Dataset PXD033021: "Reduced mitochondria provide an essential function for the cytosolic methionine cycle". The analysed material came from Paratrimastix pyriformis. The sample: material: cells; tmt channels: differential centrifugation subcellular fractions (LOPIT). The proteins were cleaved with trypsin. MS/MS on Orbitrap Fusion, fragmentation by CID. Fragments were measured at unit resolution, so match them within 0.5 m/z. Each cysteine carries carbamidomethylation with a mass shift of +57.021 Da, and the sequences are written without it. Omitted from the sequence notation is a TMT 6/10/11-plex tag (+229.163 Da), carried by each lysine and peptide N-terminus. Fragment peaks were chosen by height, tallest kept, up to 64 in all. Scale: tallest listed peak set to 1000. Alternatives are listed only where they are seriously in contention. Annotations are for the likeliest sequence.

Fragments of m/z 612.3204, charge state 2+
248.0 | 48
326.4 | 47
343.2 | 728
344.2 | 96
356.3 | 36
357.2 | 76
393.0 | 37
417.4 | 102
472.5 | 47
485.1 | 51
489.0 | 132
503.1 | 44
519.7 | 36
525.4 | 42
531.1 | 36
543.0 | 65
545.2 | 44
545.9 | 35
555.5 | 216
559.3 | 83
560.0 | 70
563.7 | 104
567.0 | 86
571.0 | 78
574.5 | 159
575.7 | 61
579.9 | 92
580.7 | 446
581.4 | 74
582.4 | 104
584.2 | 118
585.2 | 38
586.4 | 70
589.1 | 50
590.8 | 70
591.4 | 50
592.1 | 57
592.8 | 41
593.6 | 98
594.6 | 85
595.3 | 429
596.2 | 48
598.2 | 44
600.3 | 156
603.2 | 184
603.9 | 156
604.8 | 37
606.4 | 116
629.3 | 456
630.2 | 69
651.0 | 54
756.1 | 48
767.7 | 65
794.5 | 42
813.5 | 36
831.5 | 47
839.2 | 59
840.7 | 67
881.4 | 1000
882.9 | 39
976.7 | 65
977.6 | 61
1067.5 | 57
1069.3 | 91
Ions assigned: 343.2 (y3) | 344.2 (b1) | 595.3 (y5) | 596.2 (y5 13C) | 603.2 (p-H2O 2+) | 629.3 (b4) | 630.2 (b4 13C) | 881.4 (b6)
First choice: NIGDHDPAR
Assignment confidence: high
Runners-up: -
Modifications: only the fixed ones; Formula: C48[13C]4H83N16[15N]O17; Calculated mass: 1222.6257 Da; Bond coverage: 3 of 8; Source protein: Alpha/beta-glucosidase agdc (PAPYR_7797, A0ABQ8UG69); Species: Paratrimastix pyriformis; Precursor neutral mass: 1222.626 Da; Order taken from the database: I2-D4, H5-D6, P7-R9